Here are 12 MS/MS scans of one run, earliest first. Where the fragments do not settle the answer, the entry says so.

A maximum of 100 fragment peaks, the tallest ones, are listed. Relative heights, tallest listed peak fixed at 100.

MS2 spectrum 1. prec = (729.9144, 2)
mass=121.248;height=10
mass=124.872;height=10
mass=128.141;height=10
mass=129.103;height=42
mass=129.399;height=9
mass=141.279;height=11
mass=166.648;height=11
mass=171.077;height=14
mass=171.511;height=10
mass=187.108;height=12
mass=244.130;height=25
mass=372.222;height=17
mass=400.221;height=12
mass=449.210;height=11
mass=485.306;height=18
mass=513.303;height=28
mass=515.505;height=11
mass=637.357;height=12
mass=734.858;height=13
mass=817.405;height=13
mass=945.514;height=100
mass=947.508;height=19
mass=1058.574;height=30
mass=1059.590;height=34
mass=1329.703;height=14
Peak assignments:
y8	945.514
y12	1329.703
b2	244.130
b4	400.221
b5	513.303
y1-H2O	129.103
y2-NH3	187.108
a4	372.222
a5	485.306
Likeliest peptide: KDGVLPYLRPDGK with an M+1 precursor
Match probability: 0.80
Precursor neutral mass: 1457.814 Da (M+1 peak)

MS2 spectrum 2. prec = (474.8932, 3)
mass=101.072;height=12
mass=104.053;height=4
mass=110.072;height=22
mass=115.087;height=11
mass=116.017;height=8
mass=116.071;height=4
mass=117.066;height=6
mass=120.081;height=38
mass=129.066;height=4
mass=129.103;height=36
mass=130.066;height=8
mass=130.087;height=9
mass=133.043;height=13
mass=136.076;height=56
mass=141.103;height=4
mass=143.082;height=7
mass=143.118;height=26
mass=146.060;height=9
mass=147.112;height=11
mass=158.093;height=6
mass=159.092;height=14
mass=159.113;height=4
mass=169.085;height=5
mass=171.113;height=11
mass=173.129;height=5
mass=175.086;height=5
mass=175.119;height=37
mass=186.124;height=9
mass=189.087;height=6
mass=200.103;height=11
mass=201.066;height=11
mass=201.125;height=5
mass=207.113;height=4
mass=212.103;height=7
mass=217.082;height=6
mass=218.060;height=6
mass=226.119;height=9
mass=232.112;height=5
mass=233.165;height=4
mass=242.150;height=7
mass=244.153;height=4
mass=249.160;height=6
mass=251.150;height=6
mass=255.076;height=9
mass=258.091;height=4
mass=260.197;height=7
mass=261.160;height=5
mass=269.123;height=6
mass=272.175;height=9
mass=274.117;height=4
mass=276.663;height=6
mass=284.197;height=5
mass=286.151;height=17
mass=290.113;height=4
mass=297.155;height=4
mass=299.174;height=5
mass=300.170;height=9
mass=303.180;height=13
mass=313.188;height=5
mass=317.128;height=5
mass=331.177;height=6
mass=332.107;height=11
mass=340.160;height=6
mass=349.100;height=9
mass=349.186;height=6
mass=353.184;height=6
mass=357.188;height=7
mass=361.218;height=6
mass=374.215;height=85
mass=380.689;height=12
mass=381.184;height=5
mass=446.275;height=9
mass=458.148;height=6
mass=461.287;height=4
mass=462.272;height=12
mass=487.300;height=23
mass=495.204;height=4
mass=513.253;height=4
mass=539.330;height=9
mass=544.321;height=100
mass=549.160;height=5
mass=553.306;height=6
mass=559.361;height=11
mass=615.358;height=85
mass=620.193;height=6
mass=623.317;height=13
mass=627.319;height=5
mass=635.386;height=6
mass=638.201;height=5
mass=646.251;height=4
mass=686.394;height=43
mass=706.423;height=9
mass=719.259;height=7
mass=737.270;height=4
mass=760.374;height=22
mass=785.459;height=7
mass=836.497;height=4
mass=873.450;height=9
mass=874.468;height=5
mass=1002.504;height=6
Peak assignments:
y1	175.119
y2	303.180
y3	374.215
y4	487.300
y4++	244.153
y5	544.321
y6	615.358
y7	686.394
y8	785.459
y10	1002.504
b2	290.113
b5	638.201
b6	737.270
y1-NH3	158.093
y2-NH3	286.151
y3-NH3	357.188
b5-H2O	620.193
b6-H2O	719.259
int AAG	200.103
int VAA	242.150
int VAAG	299.174
int IAQ	313.188
int GC(cam)V	317.128
int MGC(cam)	349.100
immonium Q	101.072
immonium M	104.053
immonium C(cam)	133.043
immonium W	159.092
Likeliest peptide: AW(diox)MGC(cam)VAAGIAQR
Match probability: 0.80
Close rivals: AWM(diox)GC(cam)VAAGIAQR (0.05)
Precursor neutral mass: 1421.658 Da

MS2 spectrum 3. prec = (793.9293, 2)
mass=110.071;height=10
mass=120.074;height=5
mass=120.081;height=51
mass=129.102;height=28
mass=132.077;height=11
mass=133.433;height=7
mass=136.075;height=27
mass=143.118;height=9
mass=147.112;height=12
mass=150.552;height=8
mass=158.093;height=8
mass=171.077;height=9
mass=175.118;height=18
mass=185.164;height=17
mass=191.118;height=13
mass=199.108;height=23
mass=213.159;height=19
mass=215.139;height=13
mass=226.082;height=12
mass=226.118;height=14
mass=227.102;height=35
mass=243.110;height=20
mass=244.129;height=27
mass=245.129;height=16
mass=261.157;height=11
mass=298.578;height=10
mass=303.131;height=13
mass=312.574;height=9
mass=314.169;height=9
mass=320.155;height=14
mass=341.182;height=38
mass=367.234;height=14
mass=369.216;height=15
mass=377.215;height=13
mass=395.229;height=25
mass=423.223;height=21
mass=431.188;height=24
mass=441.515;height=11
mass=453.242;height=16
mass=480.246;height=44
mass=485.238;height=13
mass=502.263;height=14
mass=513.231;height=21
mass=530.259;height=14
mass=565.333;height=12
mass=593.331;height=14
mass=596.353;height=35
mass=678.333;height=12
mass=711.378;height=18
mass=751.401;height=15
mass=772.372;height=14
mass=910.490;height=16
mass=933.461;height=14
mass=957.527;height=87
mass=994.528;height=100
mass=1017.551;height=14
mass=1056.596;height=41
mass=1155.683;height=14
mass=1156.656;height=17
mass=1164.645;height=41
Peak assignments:
y1	147.112
y9	957.527
y10	1056.596
y11	1155.683
b3	303.131
b4	431.188
b5	530.259
y1-H2O	129.102
b2-H2O	171.077
b5-NH3	513.231
a5	502.263
Likeliest peptide: STNQVVPSALEALEK with an M+1 precursor
Match probability: 0.85
Intensity explained: 23%
Precursor neutral mass: 1585.844 Da (M+1 peak)

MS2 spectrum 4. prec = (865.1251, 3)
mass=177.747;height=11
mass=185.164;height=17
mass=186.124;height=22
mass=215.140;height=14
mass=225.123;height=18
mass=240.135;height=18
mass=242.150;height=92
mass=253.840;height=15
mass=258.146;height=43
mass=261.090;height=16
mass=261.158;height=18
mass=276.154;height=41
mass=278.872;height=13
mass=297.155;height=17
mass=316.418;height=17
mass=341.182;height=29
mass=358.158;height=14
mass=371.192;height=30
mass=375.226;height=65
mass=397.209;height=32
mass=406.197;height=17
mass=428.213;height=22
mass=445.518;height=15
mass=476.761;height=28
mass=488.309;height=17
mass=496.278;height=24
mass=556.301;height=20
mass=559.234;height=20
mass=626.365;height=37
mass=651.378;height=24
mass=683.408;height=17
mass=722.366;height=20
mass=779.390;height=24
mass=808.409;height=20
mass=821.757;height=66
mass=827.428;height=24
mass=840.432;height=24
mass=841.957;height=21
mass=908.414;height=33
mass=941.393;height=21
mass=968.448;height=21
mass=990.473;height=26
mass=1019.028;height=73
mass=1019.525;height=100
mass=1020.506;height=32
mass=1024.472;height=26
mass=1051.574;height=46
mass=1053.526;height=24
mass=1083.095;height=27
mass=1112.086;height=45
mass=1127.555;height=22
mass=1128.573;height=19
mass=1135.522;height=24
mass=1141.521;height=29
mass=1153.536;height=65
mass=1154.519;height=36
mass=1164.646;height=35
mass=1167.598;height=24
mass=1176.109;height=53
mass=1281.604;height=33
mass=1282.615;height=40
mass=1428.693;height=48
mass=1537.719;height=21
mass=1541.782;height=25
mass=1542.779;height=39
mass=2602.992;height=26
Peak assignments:
y2	276.154
y3	375.226
y4	488.309
y5	651.378
y8	1024.472
y9	1153.536
y10	1281.604
y11	1428.693
y12	1541.782
y17++	1019.028
y20++	1176.109
b2	242.150
b3	371.192
b4	428.213
b5	556.301
b9++	476.761
b10	1051.574
b11	1164.646
y2-H2O	258.146
y9-H2O	1135.522
y20-NH3++	1167.598
b2-NH3	225.123
int GK	186.124
int LF	261.158
int PADL	397.209
int EYI	406.197
int PADLV	496.278
y17++ 13C	1019.525
y10 13C	1282.615
y12 13C	1542.779
Likeliest peptide: IQEGKPADLVLFKEDEEYIVEK with an M+1 precursor
Match probability: 0.99
Intensity explained: 57%
Precursor neutral mass: 2592.353 Da (M+1 peak)

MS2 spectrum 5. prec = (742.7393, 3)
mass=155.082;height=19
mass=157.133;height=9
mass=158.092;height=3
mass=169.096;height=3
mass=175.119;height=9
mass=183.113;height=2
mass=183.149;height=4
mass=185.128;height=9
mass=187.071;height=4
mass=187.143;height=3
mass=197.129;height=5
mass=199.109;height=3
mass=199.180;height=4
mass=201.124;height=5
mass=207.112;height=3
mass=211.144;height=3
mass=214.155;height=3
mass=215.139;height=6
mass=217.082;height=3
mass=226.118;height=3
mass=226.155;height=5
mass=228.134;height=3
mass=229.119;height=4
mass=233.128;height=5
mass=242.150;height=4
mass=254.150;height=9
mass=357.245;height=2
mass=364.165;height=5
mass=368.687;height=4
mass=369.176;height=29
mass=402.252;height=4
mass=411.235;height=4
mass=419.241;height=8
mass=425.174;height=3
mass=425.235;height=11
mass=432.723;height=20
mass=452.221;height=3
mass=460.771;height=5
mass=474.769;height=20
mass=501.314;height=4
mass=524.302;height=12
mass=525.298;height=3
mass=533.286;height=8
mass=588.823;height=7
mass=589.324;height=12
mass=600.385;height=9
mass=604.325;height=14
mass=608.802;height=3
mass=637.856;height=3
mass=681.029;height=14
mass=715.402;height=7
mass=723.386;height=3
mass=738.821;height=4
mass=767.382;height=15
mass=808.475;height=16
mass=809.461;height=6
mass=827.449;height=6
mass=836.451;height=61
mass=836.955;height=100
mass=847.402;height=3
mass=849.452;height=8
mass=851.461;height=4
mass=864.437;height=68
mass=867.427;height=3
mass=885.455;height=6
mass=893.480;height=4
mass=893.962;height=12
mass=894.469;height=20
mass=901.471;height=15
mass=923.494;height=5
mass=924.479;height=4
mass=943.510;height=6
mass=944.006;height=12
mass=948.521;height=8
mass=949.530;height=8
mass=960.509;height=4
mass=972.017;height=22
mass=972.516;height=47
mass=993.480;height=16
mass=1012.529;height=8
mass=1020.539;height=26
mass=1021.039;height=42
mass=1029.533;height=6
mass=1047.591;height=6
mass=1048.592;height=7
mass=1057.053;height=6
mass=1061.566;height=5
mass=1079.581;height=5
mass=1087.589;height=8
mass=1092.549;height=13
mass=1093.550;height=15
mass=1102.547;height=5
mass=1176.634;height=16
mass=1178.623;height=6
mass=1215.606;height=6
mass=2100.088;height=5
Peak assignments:
y1	175.119
y3	419.241
y4	533.286
y5	604.325
y6	767.382
y7	864.437
y7++	432.723
y8	993.480
y9	1092.549
y14++	836.451
y15++	893.962
y16++	943.510
y17++	972.017
y18++	1020.539
b2	185.128
y1-NH3	158.092
y7-NH3	847.402
y14-H2O++	827.449
y15-NH3++	885.455
b17-H2O++	894.469
a2	157.133
int APG	226.118
int PGV	254.150
int PGVD	369.176
y14++ 13C	836.955
y16++ 13C	944.006
y17++ 13C	972.516
y18++ 13C	1021.039
y9 13C	1093.550
Likeliest peptide: LAPGVDPNRLVVEPYANPFR with an M+2 precursor
Match probability: 0.99
Intensity explained: 60%
Precursor neutral mass: 2225.196 Da (M+2 peak)

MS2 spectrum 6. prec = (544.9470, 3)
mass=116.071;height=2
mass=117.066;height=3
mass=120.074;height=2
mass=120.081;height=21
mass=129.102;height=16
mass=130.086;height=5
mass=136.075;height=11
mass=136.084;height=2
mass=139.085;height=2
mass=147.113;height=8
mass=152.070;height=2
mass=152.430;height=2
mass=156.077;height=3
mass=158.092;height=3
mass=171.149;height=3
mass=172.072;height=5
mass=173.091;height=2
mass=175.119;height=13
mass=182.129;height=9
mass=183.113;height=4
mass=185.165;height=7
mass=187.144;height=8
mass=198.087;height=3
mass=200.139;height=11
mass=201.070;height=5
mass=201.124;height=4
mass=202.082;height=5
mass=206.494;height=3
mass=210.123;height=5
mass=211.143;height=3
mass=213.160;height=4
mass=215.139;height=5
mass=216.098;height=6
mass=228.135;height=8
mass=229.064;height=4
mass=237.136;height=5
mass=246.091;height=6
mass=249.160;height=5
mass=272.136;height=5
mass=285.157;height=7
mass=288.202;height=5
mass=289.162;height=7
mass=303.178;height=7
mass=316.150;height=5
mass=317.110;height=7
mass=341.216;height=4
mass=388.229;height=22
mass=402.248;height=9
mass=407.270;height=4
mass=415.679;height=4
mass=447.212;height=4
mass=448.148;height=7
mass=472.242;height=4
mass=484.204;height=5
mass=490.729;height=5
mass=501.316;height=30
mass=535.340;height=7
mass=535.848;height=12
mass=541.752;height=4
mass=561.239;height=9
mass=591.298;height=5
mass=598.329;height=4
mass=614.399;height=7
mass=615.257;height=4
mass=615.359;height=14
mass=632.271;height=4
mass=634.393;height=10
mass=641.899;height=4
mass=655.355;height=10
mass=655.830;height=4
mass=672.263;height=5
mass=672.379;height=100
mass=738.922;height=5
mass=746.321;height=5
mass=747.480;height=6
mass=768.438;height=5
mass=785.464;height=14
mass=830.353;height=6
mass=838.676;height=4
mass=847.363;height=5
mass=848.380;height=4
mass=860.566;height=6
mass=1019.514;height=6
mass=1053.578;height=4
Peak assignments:
y1	175.119
y2	289.162
y3	388.229
y4	501.316
y5	615.359
y6	672.379
y7	785.464
b2	246.091
b4	448.148
b5	561.239
b6	632.271
b7	746.321
b8	847.363
y1-NH3	158.092
y2-NH3	272.136
y5-NH3	598.329
y6-NH3	655.355
y7-NH3	768.438
y10-H2O	1053.578
b2-NH3	229.064
int GN	172.072
int LV-CO	185.165
int TL-CO	187.144
int NT-H2O	198.087
int NL-CO	200.139
int NS	202.082
int LV	213.160
int TL	215.139
int NT	216.098
int NL	228.135
int LGN	285.157
int SDL	316.150
int NSD	317.110
Likeliest peptide: MNSDLANTLGNLVNR with an M+1 precursor
Match probability: 0.99
Intensity explained: 56%
Precursor neutral mass: 1631.819 Da (M+1 peak)

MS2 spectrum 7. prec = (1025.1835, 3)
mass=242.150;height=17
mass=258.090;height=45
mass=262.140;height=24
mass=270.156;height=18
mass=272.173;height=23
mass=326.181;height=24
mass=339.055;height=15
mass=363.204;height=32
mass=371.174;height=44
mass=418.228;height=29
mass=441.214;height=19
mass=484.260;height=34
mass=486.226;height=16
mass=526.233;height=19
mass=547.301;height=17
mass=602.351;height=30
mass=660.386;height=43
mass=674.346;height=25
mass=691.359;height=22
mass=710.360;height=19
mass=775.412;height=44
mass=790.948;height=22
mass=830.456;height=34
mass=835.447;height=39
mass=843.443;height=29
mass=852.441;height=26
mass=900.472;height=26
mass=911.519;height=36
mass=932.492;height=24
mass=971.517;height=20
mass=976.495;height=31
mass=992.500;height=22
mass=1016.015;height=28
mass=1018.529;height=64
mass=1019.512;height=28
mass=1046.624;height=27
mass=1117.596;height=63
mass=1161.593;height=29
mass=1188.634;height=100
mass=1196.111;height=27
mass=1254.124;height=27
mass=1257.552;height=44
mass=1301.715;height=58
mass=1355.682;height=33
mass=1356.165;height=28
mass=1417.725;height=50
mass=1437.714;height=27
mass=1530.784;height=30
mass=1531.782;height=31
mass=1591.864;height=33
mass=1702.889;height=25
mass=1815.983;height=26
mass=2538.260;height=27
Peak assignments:
y2	262.140
y4	418.228
y6	602.351
y8	830.456
y13	1417.725
y14	1530.784
y16	1702.889
y17	1815.983
y23++	1196.111
y26++	1355.682
b3	363.204
b12	1257.552
y16-NH3++	843.443
int ALG	242.150
y14 13C	1531.782
Likeliest peptide: AKYGFDASTC(cam)GVITAIDEQSKDIALGVDK with an M+1 precursor
Match probability: 0.90
Intensity explained: 27%
Precursor neutral mass: 3072.529 Da (M+1 peak)

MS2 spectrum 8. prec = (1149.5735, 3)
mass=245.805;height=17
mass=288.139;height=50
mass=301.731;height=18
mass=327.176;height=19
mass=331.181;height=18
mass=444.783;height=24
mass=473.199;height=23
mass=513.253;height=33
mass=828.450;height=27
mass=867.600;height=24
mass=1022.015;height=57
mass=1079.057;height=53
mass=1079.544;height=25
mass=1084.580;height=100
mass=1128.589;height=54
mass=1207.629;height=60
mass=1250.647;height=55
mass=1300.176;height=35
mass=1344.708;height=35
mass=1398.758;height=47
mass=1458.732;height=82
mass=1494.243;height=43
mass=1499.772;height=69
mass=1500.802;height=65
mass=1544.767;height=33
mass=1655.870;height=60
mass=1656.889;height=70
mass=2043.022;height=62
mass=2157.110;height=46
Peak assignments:
y8	1084.580
y11	1398.758
y12	1499.772
y14	1655.870
y14++	828.450
y18	2043.022
y18++	1022.015
y23++	1250.647
y24++	1300.176
y27++	1458.732
y28++	1494.243
y29++	1544.767
b3	288.139
b6-H2O	513.253
Likeliest peptide: GMVATAN(deam)DSVSSAVISNADGVTGEKPLYFFLER
Match probability: 0.30
Close rivals: GMVATANDSVSSAVISN(deam)ADGVTGEKPLYFFLER (0.10)
Precursor neutral mass: 3445.699 Da

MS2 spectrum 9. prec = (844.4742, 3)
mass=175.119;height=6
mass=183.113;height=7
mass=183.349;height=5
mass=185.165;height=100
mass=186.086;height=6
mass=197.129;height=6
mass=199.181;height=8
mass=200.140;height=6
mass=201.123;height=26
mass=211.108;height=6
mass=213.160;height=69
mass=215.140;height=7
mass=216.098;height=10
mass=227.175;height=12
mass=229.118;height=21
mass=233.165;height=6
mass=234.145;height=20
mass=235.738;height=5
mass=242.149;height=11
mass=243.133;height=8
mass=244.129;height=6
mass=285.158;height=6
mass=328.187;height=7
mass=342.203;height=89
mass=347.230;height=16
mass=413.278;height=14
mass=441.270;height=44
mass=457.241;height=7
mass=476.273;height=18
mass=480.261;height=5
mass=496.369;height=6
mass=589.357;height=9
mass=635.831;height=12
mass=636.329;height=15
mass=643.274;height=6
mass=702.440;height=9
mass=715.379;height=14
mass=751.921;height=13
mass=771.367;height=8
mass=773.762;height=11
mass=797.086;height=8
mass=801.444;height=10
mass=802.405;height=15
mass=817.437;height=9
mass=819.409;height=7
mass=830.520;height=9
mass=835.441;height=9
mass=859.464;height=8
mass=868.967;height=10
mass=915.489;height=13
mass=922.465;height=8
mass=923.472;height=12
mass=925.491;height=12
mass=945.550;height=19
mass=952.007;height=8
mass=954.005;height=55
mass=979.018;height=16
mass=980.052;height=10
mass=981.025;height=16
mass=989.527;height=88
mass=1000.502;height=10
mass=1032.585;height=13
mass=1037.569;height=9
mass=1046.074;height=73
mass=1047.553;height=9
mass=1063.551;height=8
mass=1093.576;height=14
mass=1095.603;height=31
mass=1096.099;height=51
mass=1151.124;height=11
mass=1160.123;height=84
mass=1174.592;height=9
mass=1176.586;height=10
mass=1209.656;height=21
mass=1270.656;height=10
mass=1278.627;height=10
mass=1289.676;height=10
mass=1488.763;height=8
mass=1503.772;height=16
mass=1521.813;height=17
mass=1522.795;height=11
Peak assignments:
y2	234.145
y3	347.230
y4	476.273
y5	589.357
y6	702.440
y8	945.550
y13	1521.813
y15++	868.967
y16++	925.491
y17++	954.005
y18++	989.527
y19++	1046.074
y20++	1095.603
y21++	1160.123
y22++	1209.656
b2	213.160
b3	342.203
b4	441.270
b17++	915.489
y18-NH3++	981.025
y19-NH3++	1037.569
y21-H2O++	1151.124
a2	185.165
a4	413.278
int TV-H2O	183.113
int II-CO	199.181
int TV	201.123
int VE-H2O	211.108
int IE-CO	215.140
int NT	216.098
int II	227.175
int VE	229.118
int IAG	242.149
int IE	243.133
int DK	244.129
int GIN	285.158
int VEV	328.187
y20++ 13C	1096.099
Likeliest peptide: LVEVIAGINTPQETVDKIIEISK and a sodium ion in place of a proton (+21.982 Da), position not fixed by the fragments
Match probability: 0.90
Precursor neutral mass: 2530.401 Da

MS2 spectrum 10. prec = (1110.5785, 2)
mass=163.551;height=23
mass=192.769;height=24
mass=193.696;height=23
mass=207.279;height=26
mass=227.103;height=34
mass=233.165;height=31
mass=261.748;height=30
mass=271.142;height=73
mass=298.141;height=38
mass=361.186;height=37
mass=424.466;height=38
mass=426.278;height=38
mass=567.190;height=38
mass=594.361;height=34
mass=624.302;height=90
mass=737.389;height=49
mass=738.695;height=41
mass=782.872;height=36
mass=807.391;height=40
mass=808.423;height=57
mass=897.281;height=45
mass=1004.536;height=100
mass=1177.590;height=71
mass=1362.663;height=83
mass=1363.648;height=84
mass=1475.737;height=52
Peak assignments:
y6	624.302
y7	737.389
y8	808.423
y10	1004.536
y14	1362.663
y15	1475.737
b3	271.142
int VNF	361.186
Likeliest peptide: GVNFVNLIDAGDPVAIGAAYDK with an M+1 precursor
Match probability: 0.90
Intensity explained: 44%
Precursor neutral mass: 2219.142 Da (M+1 peak)

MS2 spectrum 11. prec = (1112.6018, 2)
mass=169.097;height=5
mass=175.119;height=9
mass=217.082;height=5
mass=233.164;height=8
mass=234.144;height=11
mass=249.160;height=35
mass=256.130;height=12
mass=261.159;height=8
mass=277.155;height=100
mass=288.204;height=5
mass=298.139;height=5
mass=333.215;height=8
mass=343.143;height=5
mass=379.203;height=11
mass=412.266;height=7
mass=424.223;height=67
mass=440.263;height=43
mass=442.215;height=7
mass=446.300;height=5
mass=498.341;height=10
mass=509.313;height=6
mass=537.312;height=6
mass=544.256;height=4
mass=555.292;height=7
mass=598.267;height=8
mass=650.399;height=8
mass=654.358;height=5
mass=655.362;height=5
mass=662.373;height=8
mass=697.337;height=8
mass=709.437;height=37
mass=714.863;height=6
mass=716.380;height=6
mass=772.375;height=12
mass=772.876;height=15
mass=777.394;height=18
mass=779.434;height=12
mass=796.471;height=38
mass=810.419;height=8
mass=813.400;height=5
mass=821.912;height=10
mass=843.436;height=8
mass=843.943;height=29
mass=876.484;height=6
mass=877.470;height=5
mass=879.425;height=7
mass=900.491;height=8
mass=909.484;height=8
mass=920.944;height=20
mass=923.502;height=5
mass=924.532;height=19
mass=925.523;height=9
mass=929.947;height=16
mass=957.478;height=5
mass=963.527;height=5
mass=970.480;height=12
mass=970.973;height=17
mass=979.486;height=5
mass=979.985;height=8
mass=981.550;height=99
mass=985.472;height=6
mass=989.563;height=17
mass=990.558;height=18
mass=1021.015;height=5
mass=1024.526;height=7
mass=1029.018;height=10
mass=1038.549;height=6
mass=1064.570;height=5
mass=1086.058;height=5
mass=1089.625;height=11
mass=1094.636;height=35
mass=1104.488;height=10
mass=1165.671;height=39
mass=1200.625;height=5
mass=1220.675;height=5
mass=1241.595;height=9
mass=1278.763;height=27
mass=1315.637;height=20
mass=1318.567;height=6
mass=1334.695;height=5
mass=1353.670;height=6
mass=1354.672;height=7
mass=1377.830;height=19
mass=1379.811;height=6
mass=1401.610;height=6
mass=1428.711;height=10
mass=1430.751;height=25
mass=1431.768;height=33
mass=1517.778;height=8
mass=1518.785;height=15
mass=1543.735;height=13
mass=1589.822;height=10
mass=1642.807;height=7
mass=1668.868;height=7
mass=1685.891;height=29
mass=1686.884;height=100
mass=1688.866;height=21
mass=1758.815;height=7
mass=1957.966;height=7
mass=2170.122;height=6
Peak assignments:
y2	234.144
y3	333.215
y4	446.300
y6	662.373
y7	777.394
y8	876.484
y9	989.563
y12	1334.695
y13	1431.768
y13++	716.380
y14	1518.785
y15	1589.822
y16	1686.884
y16++	843.943
y17++	900.491
b2	277.155
b3	424.223
b4	537.312
y16-H2O	1668.868
a2	249.160
a4	509.313
int PAS	256.130
y9 13C	990.558
Likeliest peptide: YLFLPASPN(deam)MVLVDTDIVSK with an M+1 precursor
Match probability: 0.70
Close rivals: YLFLPASPNMVLVDTDIVSK with an M+2 precursor (0.20)
Precursor neutral mass: 2223.189 Da (M+1 peak)

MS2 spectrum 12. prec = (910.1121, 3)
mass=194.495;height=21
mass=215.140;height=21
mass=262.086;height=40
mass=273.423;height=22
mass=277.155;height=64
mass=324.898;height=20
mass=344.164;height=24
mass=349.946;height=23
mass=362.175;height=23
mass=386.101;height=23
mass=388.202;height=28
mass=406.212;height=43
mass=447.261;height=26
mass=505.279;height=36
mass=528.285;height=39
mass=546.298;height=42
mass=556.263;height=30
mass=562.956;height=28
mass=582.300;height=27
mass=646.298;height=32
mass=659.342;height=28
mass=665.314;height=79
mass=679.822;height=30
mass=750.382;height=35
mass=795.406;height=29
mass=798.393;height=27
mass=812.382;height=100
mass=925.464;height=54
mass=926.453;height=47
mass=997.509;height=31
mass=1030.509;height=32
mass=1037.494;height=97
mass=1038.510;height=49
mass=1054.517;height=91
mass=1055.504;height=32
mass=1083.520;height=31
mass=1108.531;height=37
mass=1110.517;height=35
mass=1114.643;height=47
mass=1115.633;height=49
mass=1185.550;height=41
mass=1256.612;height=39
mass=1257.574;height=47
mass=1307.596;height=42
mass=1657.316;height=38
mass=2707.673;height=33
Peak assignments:
y3	406.212
y4	505.279
y5	665.314
y6	812.382
y7	925.464
y8	1054.517
y9	1185.550
y22++	1307.596
b5	546.298
y3-H2O	388.202
y8-NH3	1037.494
b5-H2O	528.285
b10-H2O	1083.520
int PTY-H2O	344.164
int PTY	362.175
int PTVEE	556.263
int PTYPTV	659.342
Likeliest peptide: IAPTYPTVEELEQAMELFC(cam)VC(cam)VK with an M+1 precursor
Match probability: 0.90
Intensity explained: 46%
Precursor neutral mass: 2727.314 Da (M+1 peak)

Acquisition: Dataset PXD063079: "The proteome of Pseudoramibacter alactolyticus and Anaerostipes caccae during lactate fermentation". Organisms in this study: Anaerostipes caccae and Pseudoramibacter alactolyticus. Recorded for this sample: material: cells; time: mid-exponential phase. Proteins were proteolysed with trypsin. Run on Q Exactive, fragmented with HCD.